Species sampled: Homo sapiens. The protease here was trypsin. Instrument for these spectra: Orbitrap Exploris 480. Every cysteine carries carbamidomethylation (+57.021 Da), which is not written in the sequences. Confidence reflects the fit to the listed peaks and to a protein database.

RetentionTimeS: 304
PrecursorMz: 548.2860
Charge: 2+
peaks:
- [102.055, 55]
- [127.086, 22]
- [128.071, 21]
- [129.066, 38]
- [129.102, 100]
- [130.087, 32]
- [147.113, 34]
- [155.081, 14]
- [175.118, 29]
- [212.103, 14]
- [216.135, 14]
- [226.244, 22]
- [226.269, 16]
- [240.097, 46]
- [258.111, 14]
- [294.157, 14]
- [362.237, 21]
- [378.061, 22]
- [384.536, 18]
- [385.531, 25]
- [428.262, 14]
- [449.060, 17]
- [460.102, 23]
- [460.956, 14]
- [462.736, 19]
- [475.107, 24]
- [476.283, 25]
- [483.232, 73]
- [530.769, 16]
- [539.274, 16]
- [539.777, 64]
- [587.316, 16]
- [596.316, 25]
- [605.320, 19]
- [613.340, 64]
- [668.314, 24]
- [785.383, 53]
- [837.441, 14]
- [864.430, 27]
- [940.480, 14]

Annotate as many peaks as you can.
y1 +R (175.118) | y4 +PVG (428.262) | y6 +QG (613.340) | y8 +GD (785.383) | b2 +GP (155.081) | b5 +RGD (483.232) | b7 +QG (668.314) | b9 +PV (864.430) | y6-NH3 (596.316) | y9-NH3++ (462.736) | b3-NH3 (294.157) | a2 (127.086) | p-H2O++ (539.274) | p-NH3++ (539.777)

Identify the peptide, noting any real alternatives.
GPRGDQGPVGR
Certainty: 99%